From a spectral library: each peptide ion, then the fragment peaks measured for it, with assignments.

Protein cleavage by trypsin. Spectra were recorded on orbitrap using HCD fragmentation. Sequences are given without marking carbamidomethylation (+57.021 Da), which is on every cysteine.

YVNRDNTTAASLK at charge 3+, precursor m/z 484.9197
102.092 53
110.071 34
119.049 43
120.057 33
127.086 62
129.102 174 y1-H2O+
130.086 115 y1-NH3+
136.075 999 imm(Y)
147.043 50
147.112 189 y1+
155.081 81 internal TA-H2O
173.091 28 internal TA
173.128 86
175.119 87
201.123 49 y4-NH3++
230.112 29 internal AAS
235.143 314 a2+
246.122 39
254.110 30
255.144 43
260.196 82 y2+
263.138 36 b2+
272.170 31
302.194 34
324.655 43 b5++
331.218 28
347.227 67 y3+
418.264 55 y4+
433.163 46
489.300 95 y5+
499.296 120
586.330 175
587.301 41 y11-NH3++
590.352 43 y6+
595.809 154 y11++
645.343 106 y12++
762.341 33 b6+
773.350 30
931.406 31
1044.496 29
Probability: 0.99

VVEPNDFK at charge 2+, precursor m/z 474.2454
120.082 49 imm(F)
129.102 672 y1-H2O+
130.087 119 y1-NH3+
136.076 42
143.844 45
147.113 241 y1+
156.938 53
169.097 69
169.134 66
171.149 999 a2+
172.063 46
173.128 76
175.119 47
185.166 107
199.144 475 b2+
201.124 144 internal VE-CO
209.091 59
226.118 79
226.452 107
226.477 52
229.118 76 internal VE
294.180 241 y2+
327.129 106 internal PND
409.213 73 y3+
417.250 50
438.164 155
498.909 49
523.249 69 y4+
599.375 121
600.374 313
601.385 47
620.303 660 y5+
731.337 434 y6-H2O+
733.394 68
749.348 384 y6+
757.377 76
848.415 202 y7+
908.121 50
Probability: 0.99